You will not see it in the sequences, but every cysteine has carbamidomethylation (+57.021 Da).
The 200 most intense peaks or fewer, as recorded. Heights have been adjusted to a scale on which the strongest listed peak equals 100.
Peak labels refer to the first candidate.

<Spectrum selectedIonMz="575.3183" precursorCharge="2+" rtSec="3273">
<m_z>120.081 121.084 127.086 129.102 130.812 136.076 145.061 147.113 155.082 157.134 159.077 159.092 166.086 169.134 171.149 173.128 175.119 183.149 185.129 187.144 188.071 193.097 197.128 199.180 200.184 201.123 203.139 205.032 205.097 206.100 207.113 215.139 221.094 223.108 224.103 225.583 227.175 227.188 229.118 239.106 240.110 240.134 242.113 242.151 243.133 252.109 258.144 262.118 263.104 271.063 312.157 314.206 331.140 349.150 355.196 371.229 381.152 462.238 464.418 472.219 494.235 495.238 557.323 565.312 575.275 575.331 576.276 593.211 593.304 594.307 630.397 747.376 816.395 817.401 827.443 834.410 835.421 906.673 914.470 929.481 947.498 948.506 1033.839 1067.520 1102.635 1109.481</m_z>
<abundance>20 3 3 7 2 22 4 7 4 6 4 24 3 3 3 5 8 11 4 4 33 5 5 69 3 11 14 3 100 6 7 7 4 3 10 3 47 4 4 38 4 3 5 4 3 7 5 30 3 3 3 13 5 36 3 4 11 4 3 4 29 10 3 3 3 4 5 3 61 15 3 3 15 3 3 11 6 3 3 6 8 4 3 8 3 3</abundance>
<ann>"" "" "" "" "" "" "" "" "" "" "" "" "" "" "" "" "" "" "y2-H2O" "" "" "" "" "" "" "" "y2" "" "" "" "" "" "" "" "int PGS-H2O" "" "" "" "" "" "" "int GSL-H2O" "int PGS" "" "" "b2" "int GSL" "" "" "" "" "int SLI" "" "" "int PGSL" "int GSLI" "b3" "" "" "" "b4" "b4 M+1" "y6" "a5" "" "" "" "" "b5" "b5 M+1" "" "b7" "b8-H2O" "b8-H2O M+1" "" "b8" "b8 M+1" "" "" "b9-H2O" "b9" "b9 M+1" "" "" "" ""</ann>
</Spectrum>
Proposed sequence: NHEIVPGSLIA, probability 99%
Molecular formula: C51H84N14O16 | Calculated mass: 1148.6190 Da | Error: +2.7 ppm | Source protein: Serine/threonine-protein kinase RIO2 (RIOK2, Q9BVS4) | Location: 29-39 | Precursor neutral mass: 1148.622 Da | Peptide ends: one end was not made by the enzyme | Residues whose order the peaks leave open: N1-H2, P6-G7, I10-A11

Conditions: organism=Homo sapiens. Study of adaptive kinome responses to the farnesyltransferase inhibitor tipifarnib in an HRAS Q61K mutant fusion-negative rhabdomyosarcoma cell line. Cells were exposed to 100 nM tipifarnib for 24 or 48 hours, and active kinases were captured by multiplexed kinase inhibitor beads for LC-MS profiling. Conditions of this sample: strain: SMS-CTR; material: rhabdomyosarcoma cell line; genotype: HRAS Q61K mutant; extract: multiplexed kinase inhibitor bead enrichment. Proteolysis: trypsin. Instrument: Q Exactive HF, HCD.